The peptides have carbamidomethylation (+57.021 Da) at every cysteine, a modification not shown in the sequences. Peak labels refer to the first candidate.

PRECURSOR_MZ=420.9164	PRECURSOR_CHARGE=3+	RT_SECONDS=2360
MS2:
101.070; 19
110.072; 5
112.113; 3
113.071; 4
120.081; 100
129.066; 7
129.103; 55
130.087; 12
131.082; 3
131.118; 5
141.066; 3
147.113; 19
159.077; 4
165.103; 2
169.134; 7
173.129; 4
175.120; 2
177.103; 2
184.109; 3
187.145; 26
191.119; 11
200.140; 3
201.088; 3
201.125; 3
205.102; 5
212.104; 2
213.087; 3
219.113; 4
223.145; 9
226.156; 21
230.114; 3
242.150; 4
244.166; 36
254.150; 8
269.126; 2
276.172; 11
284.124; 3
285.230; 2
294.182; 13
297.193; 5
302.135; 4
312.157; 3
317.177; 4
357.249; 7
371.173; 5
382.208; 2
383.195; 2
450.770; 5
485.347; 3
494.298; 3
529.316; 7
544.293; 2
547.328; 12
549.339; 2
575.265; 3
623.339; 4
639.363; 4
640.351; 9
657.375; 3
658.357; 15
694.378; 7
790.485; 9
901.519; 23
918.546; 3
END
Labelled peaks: y1+ +K 147.113, y2+ +P 244.166, y3+ +L 357.249, y4+ +K 485.347, y7+ +GTF 790.485, y8+ +Q 918.546, b2+ +AG 129.066, b3+ +T 230.114, y1-H2O+ 129.103, y1-NH3+ 130.087, y2-H2O+ 226.156, y8-NH3+ 901.519, y8-H2O++ 450.770, b3-H2O+ 212.104, a2+ 101.070, internal GT-CO 131.082, internal GT-H2O 141.066, internal GT 159.077, internal IQ 242.150, internal FK 276.172, Imm-F 120.081
Proposed sequence: AGTIQGTFKLPK
Chance of being right: 0.99
Elemental formula: C58H97N15O16

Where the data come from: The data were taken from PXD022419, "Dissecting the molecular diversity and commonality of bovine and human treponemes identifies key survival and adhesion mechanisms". Conditions of this sample: material: cell pellet. Digestion: trypsin. Instrument = Q Exactive.